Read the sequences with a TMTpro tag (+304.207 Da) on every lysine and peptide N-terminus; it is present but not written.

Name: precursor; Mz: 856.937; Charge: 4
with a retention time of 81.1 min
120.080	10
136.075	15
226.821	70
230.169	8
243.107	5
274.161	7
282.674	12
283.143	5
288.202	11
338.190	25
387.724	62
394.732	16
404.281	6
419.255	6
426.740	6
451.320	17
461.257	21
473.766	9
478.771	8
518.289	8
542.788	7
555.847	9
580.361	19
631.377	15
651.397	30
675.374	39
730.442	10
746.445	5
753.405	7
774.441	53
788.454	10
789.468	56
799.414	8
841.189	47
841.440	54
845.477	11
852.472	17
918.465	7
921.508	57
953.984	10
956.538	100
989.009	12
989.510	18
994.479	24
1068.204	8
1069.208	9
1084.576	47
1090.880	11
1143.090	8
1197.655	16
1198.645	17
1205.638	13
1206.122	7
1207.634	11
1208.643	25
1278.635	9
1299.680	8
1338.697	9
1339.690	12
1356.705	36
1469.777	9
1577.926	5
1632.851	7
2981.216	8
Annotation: [(451.320, "y1"), (580.361, "y2"), (651.397, "y3"), (788.454, "y4"), (394.732, "y4^2+"), (845.477, "y5"), (473.766, "y6^2+"), (404.281, "b1"), (989.009, "b15^2+"), (989.510, "b15^2+ iso1")]
Proposed peptide: VEM(+15.99)VQIVRPEDSMAALEEMTGHAEK - likely; alternatively VEMVQIVRPEDSM(+15.99)AALEEMTGHAEK - unlikely
The peaks do not settle the modification site.
Measured neutral mass: 3423.719 Da

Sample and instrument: Digestion protease: trypsin. The instrument used was Orbitrap Fusion Lumos.